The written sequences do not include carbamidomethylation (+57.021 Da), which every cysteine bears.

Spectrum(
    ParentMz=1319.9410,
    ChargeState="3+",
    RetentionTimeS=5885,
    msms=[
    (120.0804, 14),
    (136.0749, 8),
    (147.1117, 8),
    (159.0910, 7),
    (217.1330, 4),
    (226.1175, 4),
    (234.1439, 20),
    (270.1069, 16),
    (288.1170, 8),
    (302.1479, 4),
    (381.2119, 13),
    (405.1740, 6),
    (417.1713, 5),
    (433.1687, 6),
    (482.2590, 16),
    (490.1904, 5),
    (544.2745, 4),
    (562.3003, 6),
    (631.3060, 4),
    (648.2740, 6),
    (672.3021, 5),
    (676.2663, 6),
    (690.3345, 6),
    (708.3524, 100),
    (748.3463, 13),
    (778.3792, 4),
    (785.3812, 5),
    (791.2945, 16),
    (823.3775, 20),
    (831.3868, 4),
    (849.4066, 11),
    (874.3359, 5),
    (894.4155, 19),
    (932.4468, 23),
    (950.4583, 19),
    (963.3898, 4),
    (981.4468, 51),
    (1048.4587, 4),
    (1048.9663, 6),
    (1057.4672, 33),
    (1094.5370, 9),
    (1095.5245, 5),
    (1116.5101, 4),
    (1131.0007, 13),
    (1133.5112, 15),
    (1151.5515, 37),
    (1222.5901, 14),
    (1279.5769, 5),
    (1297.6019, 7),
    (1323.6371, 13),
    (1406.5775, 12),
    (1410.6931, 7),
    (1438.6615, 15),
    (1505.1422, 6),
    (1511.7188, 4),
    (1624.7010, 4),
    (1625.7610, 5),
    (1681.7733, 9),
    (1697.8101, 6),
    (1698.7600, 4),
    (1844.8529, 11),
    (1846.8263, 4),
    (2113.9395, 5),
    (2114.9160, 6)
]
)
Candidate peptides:
  FLGPFSEATPSYLTGEFPGDYGWDTAGLSADPETFSK: 0.99
Modifications: none | Chemical formula: C183H253N39O60 | Calculated monoisotopic mass: 3956.7945 Da | Mass error: +1.7 ppm | Explained intensity: 78% | Bonds covered: 22 of 36 | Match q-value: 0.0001
Assignments: y6 708.3524; y9 981.4468; y11 1151.5515; y20++ 1057.4672; b9-H2O 932.4468; y7 823.3775; y2 234.1439; b9 950.4583; y8 894.4155; y4 482.2590; PGD internal 270.1069; y14 1438.6615; imm. F 120.0804; y12 1222.5901; y3 381.2119; y13 1323.6371; y21++ 1131.0007; b8 849.4066; b17 1844.8529; y10 1094.5370; y16 1681.7733; imm. Y 136.0749; SEA internal 288.1170; y1 147.1117; b12 1297.6019; imm. W 159.0910; b13 1410.6931; b5 562.3003; y20-H2O++ iso1 1048.9663; PGDYGW internal 676.2663; b16 1697.8101; PGDY internal 433.1687; PGDYG internal 490.1904; y32++ 1698.7600; y20-H2O++ 1048.4587; b7 778.3792; GPF internal 302.1479

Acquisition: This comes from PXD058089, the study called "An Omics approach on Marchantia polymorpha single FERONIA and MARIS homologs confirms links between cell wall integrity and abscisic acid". Source species: Marchantia polymorpha. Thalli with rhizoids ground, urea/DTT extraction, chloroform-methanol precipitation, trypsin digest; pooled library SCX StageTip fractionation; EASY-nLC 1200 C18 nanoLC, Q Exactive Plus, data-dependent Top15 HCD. Sample conditions: run type: fraction series; material: thallus with rhizoids; pooled conditions: Tak-1, Tak-2, Mpfer-1, Mpmri-1; extract: strong cation exchange fractionation; fraction: SCX fraction 7. Proteins were cut into peptides with trypsin. For these measurements the instrument was Q Exactive Plus and fragmentation was done by HCD.